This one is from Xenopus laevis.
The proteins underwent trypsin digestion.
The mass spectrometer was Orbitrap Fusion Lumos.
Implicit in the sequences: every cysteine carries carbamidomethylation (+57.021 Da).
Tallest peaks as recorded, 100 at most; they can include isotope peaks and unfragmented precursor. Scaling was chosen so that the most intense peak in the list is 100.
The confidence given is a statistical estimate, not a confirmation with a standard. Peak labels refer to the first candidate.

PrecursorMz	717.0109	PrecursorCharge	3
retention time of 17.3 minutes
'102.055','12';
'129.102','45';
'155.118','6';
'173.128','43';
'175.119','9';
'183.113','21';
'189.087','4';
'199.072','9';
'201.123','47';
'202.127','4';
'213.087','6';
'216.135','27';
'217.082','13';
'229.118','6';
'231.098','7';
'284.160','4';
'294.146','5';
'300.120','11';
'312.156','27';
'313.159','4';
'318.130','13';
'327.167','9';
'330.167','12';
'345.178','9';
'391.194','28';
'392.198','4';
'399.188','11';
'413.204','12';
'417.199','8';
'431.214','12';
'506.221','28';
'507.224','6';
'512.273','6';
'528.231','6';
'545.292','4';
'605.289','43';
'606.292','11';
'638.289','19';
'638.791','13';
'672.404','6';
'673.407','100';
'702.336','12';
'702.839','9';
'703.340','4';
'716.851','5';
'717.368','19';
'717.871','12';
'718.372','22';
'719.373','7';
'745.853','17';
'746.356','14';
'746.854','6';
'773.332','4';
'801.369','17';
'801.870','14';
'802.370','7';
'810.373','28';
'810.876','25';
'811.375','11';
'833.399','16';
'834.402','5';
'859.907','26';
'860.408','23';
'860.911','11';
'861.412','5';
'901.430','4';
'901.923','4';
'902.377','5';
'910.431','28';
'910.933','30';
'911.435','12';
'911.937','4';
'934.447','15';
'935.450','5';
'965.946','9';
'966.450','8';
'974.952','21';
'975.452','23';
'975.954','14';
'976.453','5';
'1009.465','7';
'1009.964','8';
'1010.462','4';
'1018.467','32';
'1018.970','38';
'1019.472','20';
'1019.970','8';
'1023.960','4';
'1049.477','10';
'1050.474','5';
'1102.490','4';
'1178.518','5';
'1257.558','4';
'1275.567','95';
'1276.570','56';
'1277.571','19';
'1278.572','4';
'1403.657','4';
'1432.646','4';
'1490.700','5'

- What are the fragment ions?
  [(102.055, "imm(E)"), (173.128, "a2"), (175.119, "y1"), (183.113, "b2-H2O"), (189.087, "internal SE-CO"), (199.072, "internal SE-H2O"), (201.123, "b2"), (202.127, "b2 isotope"), (213.087, "internal ET-H2O"), (216.135, "internal SK"), (217.082, "internal SE"), (229.118, "internal VE"), (231.098, "internal ET"), (294.146, "y5-H2O^2+"), (300.120, "internal SET-H2O"), (312.156, "b3-H2O"), (313.159, "b3-H2O isotope"), (318.130, "internal SET"), (327.167, "internal ESK-H2O"), (330.167, "b3"), (345.178, "internal ESK"), (391.194, "y3"), (392.198, "y3 isotope"), (413.204, "b4-H2O"), (417.199, "y7^2+"), (431.214, "b4"), (506.221, "y4"), (507.224, "y4 isotope"), (512.273, "b5-H2O"), (605.289, "y5"), (606.292, "y5 isotope"), (638.289, "y11^2+"), (638.791, "y11^2+ isotope"), (702.336, "y12^2+"), (702.839, "y12^2+ isotope"), (703.340, "y12^2+ 2nd isotope"), (745.853, "y13^2+"), (746.356, "y13^2+ isotope"), (746.854, "y13^2+ 2nd isotope"), (801.369, "y14-H2O^2+"), (801.870, "y14-H2O^2+ isotope"), (802.370, "y14-H2O^2+ 2nd isotope"), (810.373, "y14^2+"), (810.876, "y14^2+ isotope"), (811.375, "y14^2+ 2nd isotope"), (833.399, "y7"), (834.402, "y7 isotope"), (859.907, "y15^2+"), (860.408, "y15^2+ isotope"), (860.911, "y15^2+ 2nd isotope"), (861.412, "y15^2+ 3rd isotope"), (901.430, "y16-H2O^2+"), (910.431, "y16^2+"), (910.933, "y16^2+ isotope"), (911.435, "y16^2+ 2nd isotope"), (911.937, "y16^2+ 3rd isotope"), (934.447, "y8"), (935.450, "y8 isotope"), (965.946, "y17-H2O^2+"), (966.450, "y17-H2O^2+ isotope"), (974.952, "y17^2+"), (975.452, "y17^2+ isotope"), (975.954, "y17^2+ 2nd isotope"), (976.453, "y17^2+ 3rd isotope"), (1009.465, "y18-H2O^2+"), (1009.964, "y18-H2O^2+ isotope"), (1010.462, "y18-H2O^2+ 2nd isotope"), (1018.467, "y18^2+"), (1018.970, "y18^2+ isotope"), (1019.472, "y18^2+ 2nd isotope"), (1019.970, "y18^2+ 3rd isotope"), (1049.477, "y9"), (1050.474, "y9 isotope"), (1178.518, "y10"), (1257.558, "y11-H2O"), (1275.567, "y11"), (1276.570, "y11 isotope"), (1277.571, "y11 2nd isotope"), (1278.572, "y11 3rd isotope"), (1403.657, "y12"), (1490.700, "y13")]

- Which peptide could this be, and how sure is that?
  LSETVESKPEDTDIVDSER (99%)

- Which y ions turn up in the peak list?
  y1, y3, y4, y5, y7, y8, y9, y10, y11, y12, y13, y14, y15, y16, y17 and y18.

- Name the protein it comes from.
  Mediator of DNA damage checkpoint protein 1 (mdc1.L, A0A8J0TJ65), residues 1537 to 1555 (other genes whose proteins hold it: 2).

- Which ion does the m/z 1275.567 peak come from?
  m/z 1275.567 represents y11, namely the last 11 residues (PEDTDIVDSER), charge 1+.